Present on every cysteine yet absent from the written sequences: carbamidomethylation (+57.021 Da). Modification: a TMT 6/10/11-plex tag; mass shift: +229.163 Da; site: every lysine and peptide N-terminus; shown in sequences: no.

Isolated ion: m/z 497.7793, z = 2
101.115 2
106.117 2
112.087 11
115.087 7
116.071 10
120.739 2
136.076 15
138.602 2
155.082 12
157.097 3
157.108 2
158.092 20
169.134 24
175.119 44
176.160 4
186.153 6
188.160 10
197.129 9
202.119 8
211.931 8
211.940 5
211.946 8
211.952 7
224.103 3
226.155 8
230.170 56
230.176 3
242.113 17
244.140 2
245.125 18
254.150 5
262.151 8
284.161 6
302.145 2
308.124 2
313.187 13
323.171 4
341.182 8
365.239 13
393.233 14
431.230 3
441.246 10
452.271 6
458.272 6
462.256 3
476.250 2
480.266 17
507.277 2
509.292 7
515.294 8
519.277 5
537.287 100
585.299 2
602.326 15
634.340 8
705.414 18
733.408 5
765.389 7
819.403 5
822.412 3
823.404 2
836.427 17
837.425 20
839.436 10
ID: YSGPVSR (99%)
Modified residues: only the fixed ones; Theoretical neutral mass: 993.5446 Da; Precursor error: -0.6 ppm; Intensity explained: 73%; Cleavages seen: 6 of 6; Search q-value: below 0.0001; Species: Drosophila melanogaster; Order taken from the database: none
Fragment annotation: b3 at 537.287, intact tag at 230.170, y1 at 175.119, internal PV-CO at 169.134, y1-NH3 at 158.092, a5 at 705.414, y2-NH3 at 245.125, b2 at 480.266, internal SGP at 242.113, Imm-Y at 136.076, y6 at 602.326, b1 at 393.233, a1 at 365.239, internal GP at 155.082, Imm-R-NH3 at 112.087, y4-NH3 at 441.246, internal PV at 197.129, y2 at 262.151, internal SGPV at 341.182, y5 at 515.294, b4 at 634.340, a3 at 509.292, y4 at 458.272, a2 at 452.271, internal PVS at 284.161, internal GPV at 254.150, b5 at 733.408, b3-H2O at 519.277, internal SGP-H2O at 224.103, b2-H2O at 462.256, y2-H2O at 244.140, y6-NH3 at 585.299, y1-H2O at 157.108

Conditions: Species: Drosophila melanogaster. Recorded for this sample: material: whole embryos; time: 3-5 h after egg laying (post-MZT); extract: iPOND streptavidin pull-down of EdU-labelled nascent chromatin; multiplexed conditions: EdU pulse and thymidine chase replicates. The protease here was trypsin. The fragmentation method was HCD.